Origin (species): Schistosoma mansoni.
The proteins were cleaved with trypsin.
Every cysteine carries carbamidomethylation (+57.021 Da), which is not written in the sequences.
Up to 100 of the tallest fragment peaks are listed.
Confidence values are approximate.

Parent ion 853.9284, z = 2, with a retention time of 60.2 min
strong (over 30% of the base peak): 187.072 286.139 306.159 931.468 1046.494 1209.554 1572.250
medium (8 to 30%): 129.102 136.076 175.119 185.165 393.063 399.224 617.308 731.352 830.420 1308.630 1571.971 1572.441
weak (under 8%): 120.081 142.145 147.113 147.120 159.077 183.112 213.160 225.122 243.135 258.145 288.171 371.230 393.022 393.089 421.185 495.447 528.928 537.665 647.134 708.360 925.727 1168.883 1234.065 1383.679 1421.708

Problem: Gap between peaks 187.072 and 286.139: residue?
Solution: A gap of 99.067 fits valine (V), residue mass 99.068.

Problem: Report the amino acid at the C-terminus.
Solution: It is arginine (R).

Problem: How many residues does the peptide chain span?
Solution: It has 15 residues.

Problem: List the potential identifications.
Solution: DAVIVYDTVNPVDMR - secure, 99%

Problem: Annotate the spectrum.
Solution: 1209.554 [y10] | 286.139 [b3] | 306.159 [y2] | 187.072 [b2] | 1046.494 [y9] | 931.468 [y8] | 399.224 [b4] | 1308.630 [y11] | 617.308 [y5] | 731.352 [y6] | 830.420 [y7] | 136.076 [immonium Y] | 185.165 [int(VI-CO)] | 175.119 [y1] | 1421.708 [y12] | 258.145 [a3] | 159.077 [a2] | 1383.679 [b13-H2O] | 213.160 [int(VI)] | 371.230 [a4] | 421.185 [y3]

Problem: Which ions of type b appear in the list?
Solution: b2, b3 and b4.